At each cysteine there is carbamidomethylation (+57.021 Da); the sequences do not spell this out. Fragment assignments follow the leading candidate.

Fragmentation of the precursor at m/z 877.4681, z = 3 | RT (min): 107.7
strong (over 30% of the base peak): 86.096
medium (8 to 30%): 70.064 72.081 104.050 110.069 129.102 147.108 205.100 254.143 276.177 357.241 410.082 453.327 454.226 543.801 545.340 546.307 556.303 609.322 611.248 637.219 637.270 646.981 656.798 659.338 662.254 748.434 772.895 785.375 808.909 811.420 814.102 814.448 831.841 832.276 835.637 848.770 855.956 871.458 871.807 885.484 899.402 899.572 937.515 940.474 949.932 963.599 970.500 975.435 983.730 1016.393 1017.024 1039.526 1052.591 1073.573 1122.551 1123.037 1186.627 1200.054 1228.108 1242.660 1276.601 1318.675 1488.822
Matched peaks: 72.081 imm(V), 86.096 imm(L/I), 104.050 imm(M), 110.069 imm(H), 129.102 y1-H2O, 659.338 y12++, 748.434 y7, 785.375 b7-NH3, 808.909 y15++, 871.458 parent-H2O+++, 871.807 parent-NH3+++, 885.484 y8, 1017.024 y19++, 1186.627 y11, 1242.660 b23++
Proposed sequence: (+27.99)-VINDKFGIVEGLMTTVHSITATQK
Chance of being right: 0.35
Precursor neutral mass: 2629.382 Da

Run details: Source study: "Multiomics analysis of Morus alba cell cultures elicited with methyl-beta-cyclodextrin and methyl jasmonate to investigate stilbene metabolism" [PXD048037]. The sample was sourced from Morus alba. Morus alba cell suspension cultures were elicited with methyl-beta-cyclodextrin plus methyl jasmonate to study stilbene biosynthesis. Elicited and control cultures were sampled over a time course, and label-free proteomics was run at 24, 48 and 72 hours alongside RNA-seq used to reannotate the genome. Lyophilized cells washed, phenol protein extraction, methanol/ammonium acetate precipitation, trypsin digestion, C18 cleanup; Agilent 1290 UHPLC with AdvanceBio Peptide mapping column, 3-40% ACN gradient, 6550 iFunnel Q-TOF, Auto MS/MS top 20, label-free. Sample details: material: suspension culture cells; extract: total protein, phenol extraction, tryptic digest; time: 24 h. Peptides were produced with trypsin as the protease. Instrument and fragmentation method: 6550 iFunnel Q-TOF LC/MS, CID.